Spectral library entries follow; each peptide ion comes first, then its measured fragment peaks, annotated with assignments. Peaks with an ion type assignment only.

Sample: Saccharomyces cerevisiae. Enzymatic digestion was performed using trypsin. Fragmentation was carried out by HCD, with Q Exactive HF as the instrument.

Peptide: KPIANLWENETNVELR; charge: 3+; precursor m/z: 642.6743
102.055 (20) [Imm-E]
159.092 (100) [Imm-W]
175.119 (23) [y1]
183.149 (9) [internal PI-CO]
186.088 (4) [internal AN]
200.140 (4) [internal NL-CO]
211.144 (7) [internal PI]
216.099 (9) [internal TN]
226.083 (10) [internal EN-H2O]
226.155 (5) [b2]
228.135 (5) [internal NL]
244.093 (10) [internal EN]
271.177 (7) [y2-NH3]
282.181 (5) [internal PIA]
288.203 (34) [y2]
299.171 (10) [internal IAN]
316.130 (4) [internal WE]
321.229 (7) [b3-H2O]
339.240 (9) [b3]
396.224 (7) [internal PIAN]
410.279 (5) [b4]
412.247 (5) [b7++]
417.246 (25) [y3]
507.293 (8) [b5-NH3]
509.309 (8) [internal PIANL]
516.315 (19) [y4]
524.320 (13) [b5]
613.330 (6) [y5-NH3]
620.379 (8) [b6-NH3]
630.358 (41) [y5]
637.403 (63) [b6]
731.405 (52) [y6]
823.481 (21) [b7]
842.433 (7) [y7-H2O]
860.448 (16) [y7]
952.526 (14) [b8]
957.467 (8) [y8-NH3]
974.491 (30) [y8]
1066.577 (8) [b9]
1086.505 (12) [y9-NH3]
1103.535 (15) [y9]
Certainty: very high

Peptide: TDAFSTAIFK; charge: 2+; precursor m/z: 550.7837
120.081 (99) [Imm-F]
129.102 (42) [y1-H2O]
130.087 (15) [y1-NH3]
147.113 (28) [y1]
189.087 (37) [a2]
217.082 (100) [b2]
286.176 (17) [internal TAI]
288.117 (29) [b3]
294.181 (38) [y2]
666.383 (38) [y6]
813.452 (22) [y7]
884.489 (23) [y8]
Certainty: very high

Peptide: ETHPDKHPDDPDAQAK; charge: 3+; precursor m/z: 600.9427
101.071 (33) [Imm-Q]
110.072 (100) [Imm-H]
129.102 (29) [y1-H2O]
130.087 (13) [y1-NH3]
147.113 (20) [y1]
200.104 (6) [internal AQ]
213.087 (22) [b2-H2O]
218.150 (20) [y2]
235.120 (6) [internal HP]
328.115 (16) [internal PDD]
341.183 (16) [internal PDK]
350.146 (44) [b3-H2O]
368.157 (23) [b3]
417.245 (23) [y4]
478.240 (10) [internal HPDK]
478.720 (41) [y9++]
524.246 (17) [y14+++]
538.244 (6) [y10-H2O++]
547.247 (10) [y10++]
562.225 (6) [b5-H2O]
577.748 (11) [b10-H2O++]
580.236 (6) [b5]
586.752 (8) [b10++]
594.942 (17) [p-H2O+++]
629.326 (55) [y6]
683.783 (11) [b12-H2O++]
690.322 (7) [b6-H2O]
717.338 (36) [y13++]
744.353 (14) [y7]
777.350 (7) [y14-NH3++]
827.381 (13) [b7-H2O]
859.386 (13) [y8]
956.432 (50) [y9]
Certainty: very high

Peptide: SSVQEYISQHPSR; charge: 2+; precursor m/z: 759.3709
101.071 (24) [Imm-Q]
110.072 (43) [Imm-H]
136.076 (100) [Imm-Y]
175.072 (15) [b2]
175.119 (34) [y1]
256.129 (32) [b3-H2O]
315.167 (10) [internal SVQ]
359.204 (67) [y3]
402.199 (10) [b4]
421.171 (14) [internal QEY]
496.265 (28) [y4]
531.240 (12) [b5]
613.800 (13) [y10-H2O++]
614.294 (15) [y10-NH3++]
624.322 (12) [y5]
711.354 (55) [y6]
824.438 (38) [y7]
987.501 (48) [y8]
1116.545 (40) [y9]
1244.605 (19) [y10]
Certainty: very high

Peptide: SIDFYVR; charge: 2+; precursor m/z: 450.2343
120.081 (38) [Imm-F]
136.076 (45) [Imm-Y]
158.092 (7) [y1-NH3]
173.129 (100) [a2]
175.119 (28) [y1]
201.124 (13) [b2]
257.162 (5) [y2-NH3]
426.166 (6) [internal DFY]
584.320 (24) [y4]
699.346 (54) [y5]
Certainty: high